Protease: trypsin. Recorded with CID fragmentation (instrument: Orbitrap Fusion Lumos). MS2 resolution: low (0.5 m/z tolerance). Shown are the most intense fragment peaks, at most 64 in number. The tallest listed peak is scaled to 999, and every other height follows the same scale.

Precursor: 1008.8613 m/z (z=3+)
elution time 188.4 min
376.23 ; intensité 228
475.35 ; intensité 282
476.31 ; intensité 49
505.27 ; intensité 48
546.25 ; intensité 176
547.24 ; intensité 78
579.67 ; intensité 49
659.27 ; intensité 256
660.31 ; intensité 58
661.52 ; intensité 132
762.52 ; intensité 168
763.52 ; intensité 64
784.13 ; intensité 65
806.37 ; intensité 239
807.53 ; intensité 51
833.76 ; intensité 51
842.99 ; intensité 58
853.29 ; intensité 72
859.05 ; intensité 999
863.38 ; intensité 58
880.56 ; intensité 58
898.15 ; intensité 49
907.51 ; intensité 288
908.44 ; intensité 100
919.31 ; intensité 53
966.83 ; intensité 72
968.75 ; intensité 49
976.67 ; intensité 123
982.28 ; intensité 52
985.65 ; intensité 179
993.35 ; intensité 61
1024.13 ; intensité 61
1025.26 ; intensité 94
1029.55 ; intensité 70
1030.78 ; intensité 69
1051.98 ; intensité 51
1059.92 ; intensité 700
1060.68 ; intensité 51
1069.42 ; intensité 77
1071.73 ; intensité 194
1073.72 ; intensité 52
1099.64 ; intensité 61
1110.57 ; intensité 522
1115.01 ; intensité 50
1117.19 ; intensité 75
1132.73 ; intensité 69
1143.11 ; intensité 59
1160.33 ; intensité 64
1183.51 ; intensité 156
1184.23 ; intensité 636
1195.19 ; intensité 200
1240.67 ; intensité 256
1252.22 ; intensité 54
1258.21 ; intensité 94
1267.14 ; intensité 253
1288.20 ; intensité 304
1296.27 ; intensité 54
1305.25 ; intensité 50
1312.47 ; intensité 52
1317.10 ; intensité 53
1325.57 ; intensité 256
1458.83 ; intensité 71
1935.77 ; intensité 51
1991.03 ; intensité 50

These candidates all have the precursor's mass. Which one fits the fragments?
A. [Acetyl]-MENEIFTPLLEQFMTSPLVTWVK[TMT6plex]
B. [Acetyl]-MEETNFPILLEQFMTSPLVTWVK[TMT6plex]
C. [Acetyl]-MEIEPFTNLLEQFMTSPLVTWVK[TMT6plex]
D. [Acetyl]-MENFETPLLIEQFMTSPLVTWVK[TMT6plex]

A
b and y ions matched in the spectrum: 17 for A, 9 for B, 11 for C and 9 for D.

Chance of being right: 0.99
Peaks accounted for: 1059.92: y16++; 1110.57: y17++; 907.51: b7+; 475.35: y2+; 1325.57: b22++; 659.27: b5+; 1240.67: y19++; 806.37: b6+; 376.23: y1+; 1071.73: y7+; 546.25: b4+; 762.52: y4+; 1183.51: y18++; 661.52: y3+; 908.44: b7+ iso1; 547.24: b4+ iso1; 763.52: y4+ iso1; 1099.64: b9-H2O+; 660.31: b5+ iso1; 1073.72: b18-H2O++; 807.53: b6+ iso1; 833.76: y12++; 898.15: y13++; 476.31: y2+ iso1